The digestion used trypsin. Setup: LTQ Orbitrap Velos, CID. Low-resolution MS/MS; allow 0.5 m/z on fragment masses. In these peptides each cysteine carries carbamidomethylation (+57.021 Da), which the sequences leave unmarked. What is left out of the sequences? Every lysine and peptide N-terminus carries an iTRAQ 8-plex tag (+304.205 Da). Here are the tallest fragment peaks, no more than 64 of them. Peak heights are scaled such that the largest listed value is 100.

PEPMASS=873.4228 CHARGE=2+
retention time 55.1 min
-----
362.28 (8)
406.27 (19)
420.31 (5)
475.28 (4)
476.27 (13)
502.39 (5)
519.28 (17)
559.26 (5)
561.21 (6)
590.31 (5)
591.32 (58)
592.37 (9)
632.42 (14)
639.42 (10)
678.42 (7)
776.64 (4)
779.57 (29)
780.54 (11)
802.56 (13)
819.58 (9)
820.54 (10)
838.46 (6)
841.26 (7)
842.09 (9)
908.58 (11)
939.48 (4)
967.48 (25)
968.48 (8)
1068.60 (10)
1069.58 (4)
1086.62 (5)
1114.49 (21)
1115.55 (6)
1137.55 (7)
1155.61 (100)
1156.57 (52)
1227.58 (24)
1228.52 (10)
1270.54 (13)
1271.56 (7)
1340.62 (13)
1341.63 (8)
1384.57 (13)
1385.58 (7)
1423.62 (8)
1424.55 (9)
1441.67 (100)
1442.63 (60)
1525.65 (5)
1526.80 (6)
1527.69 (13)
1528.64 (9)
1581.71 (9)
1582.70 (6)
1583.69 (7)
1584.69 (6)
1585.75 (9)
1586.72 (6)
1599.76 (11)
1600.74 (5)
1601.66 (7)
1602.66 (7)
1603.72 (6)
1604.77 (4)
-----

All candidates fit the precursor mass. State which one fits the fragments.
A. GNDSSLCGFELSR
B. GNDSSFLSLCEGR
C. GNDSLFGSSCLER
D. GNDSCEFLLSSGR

Answer: D
b and y ions matched in the spectrum: 8 for A, 9 for B, 9 for C and 18 for D.

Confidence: very high
Annotated peaks:
406.27	y4
519.28	y5
632.42	y6
779.57	y7
908.58	y8
1068.60	y9
1155.61	y10
1270.54	y11
1384.57	y12
362.28	b1
476.27	b2
591.32	b3
678.42	b4
838.46	b5
967.48	b6
1114.49	b7
1227.58	b8
1340.62	b9
502.39	y5-17
1137.55	y10-18
939.48	a6
592.37	b3 isotope
780.54	y7 isotope
968.48	b6 isotope
1069.58	y9 isotope
1115.55	b7 isotope
1156.57	y10 isotope
1228.52	b8 isotope
1271.56	y11 isotope
1341.63	b9 isotope
1385.58	y12 isotope